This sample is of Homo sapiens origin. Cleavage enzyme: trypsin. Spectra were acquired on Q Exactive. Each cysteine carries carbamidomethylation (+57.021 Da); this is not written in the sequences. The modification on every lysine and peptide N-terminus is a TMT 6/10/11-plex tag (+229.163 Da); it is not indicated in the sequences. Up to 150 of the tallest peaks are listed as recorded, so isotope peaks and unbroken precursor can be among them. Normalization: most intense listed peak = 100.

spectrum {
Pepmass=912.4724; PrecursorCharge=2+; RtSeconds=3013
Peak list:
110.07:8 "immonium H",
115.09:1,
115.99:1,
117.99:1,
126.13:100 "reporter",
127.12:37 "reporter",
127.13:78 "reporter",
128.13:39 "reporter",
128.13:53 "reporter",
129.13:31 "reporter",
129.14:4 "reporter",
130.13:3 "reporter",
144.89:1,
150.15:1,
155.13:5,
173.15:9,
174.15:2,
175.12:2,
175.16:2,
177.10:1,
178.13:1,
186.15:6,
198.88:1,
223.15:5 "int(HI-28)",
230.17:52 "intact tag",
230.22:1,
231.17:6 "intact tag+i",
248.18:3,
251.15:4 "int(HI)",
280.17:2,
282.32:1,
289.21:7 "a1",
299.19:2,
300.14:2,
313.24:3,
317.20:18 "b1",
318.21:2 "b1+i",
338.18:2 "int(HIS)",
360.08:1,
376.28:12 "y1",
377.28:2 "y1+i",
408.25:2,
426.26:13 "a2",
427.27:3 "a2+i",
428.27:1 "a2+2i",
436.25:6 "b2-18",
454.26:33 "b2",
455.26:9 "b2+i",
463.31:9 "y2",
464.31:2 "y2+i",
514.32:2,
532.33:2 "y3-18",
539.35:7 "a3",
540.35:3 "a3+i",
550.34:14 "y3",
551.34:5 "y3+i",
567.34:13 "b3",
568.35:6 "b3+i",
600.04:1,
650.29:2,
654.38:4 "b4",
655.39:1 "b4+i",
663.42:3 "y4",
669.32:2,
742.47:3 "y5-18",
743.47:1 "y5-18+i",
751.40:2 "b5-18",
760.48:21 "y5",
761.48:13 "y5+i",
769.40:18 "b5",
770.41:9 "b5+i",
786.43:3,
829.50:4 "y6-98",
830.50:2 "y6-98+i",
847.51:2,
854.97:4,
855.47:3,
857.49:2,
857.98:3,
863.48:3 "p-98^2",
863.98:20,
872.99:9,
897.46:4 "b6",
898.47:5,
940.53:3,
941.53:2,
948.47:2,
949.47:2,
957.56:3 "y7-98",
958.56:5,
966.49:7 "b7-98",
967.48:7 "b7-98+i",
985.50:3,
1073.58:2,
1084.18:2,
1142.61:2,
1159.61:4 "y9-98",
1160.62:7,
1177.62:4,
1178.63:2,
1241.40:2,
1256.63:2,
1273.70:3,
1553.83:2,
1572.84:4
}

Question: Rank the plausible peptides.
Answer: {"SHISDQS[Phospho]PLSSK": "secure, 99%"}

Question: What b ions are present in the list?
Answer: b1, b2, b3, b4, b5 and b6.

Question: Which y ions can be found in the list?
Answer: y1, y2, y3, y4 and y5.

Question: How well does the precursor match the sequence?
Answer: Taking 912.4689 as the calculated m/z, the error equals +3.9 ppm.